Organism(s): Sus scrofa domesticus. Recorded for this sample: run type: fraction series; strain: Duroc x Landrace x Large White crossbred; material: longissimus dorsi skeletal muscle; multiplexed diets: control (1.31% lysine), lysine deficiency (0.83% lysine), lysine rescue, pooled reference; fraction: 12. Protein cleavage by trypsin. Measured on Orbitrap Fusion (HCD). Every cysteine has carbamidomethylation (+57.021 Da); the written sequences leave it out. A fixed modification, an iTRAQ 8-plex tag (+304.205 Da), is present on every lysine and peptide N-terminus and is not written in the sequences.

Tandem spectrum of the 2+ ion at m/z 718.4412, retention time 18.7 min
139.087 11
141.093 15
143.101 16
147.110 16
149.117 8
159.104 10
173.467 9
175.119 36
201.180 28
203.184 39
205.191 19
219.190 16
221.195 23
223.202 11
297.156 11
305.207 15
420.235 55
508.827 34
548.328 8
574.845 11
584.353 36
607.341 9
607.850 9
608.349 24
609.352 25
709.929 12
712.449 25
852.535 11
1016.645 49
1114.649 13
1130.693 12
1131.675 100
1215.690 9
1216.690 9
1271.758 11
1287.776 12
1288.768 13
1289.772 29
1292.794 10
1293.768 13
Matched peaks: 175.119: y1 +R; 584.353: y5; 1016.645: y6 +K; 508.827: y6(2+); 420.235: b1 +D; 852.535: b2 +K; 574.845: b5(2+) +PAQ; 709.929: precursor-17(2+); 297.156: int(PAQ)
Candidate sequences:
#1 DKPAQIR 85%
#2 other 15%
Elemental formula: C49[13C]14H110N18[15N]2O17 | Calculated mass: 1434.8768 Da | Share of listed intensity explained: 31% | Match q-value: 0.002 | Protein: T-complex protein 1 subunit delta (CCT4, A0A8D0KG77) | Organism: Sus scrofa | Measured neutral mass: 1434.868 Da | Residues the ladder does not order: P3-Q5